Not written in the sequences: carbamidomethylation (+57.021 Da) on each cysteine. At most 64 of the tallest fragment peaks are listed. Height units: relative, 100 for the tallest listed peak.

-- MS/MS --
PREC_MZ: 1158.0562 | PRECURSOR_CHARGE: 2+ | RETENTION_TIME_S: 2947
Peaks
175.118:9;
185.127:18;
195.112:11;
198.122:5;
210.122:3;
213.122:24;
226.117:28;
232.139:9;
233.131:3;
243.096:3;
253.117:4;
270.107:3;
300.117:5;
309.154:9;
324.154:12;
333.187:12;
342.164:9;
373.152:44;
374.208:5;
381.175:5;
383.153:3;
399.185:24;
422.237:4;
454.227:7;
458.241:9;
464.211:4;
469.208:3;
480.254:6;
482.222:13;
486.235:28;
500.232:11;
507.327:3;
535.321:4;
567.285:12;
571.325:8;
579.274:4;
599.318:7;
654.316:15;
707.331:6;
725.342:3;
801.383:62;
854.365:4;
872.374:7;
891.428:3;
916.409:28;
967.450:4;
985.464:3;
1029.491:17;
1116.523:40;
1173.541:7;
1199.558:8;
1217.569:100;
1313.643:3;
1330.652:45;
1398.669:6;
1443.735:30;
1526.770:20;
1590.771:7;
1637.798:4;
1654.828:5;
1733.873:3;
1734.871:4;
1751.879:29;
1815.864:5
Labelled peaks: 175.118 y1, 232.139 y2, 333.187 y3, 480.254 y4, 567.285 y5, 654.316 y6, 801.383 y7, 916.409 y8, 1029.491 y9, 1116.523 y10, 1217.569 y11, 1330.652 y12, 1443.735 y13, 1590.771 y14, 213.122 b2, 342.164 b3, 399.185 b4, 500.232 b5, 725.342 b7, 872.374 b8, 985.464 b9, 1199.558 y11-H2O, 1526.770 y14-CH4SO, 1654.828 y15-CH4SO, 1751.879 y16-CH4SO, 195.112 b2-H2O, 324.154 b3-H2O, 381.175 b4-H2O, 482.222 b5-H2O, 579.274 b6-H2O, 707.331 b7-H2O, 854.365 b8-H2O, 967.450 b9-H2O, 185.127 a2, 198.122 internal-PQ-CO, 226.117 internal-PQ, 373.152 internal-PQM(ox), 374.208 internal-M(ox)LI, 469.208 internal-FSSF, 486.235 internal-PQM(ox)L, 599.318 internal-PQM(ox)LI
Ranked matches:
  (+26)-VSEGTPQM(ox)LITSLDFSSFTGR: 0.65
  another sequence or form: 0.35

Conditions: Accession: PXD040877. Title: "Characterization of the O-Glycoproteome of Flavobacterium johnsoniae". Species: Flavobacterium johnsoniae UW101. Experimental condition: strain: UW101; material: soluble fraction; extract: SDS-PAGE gel bands, trypsin digest. The peptides come from proteins digested with trypsin. Measured on Orbitrap Fusion Lumos.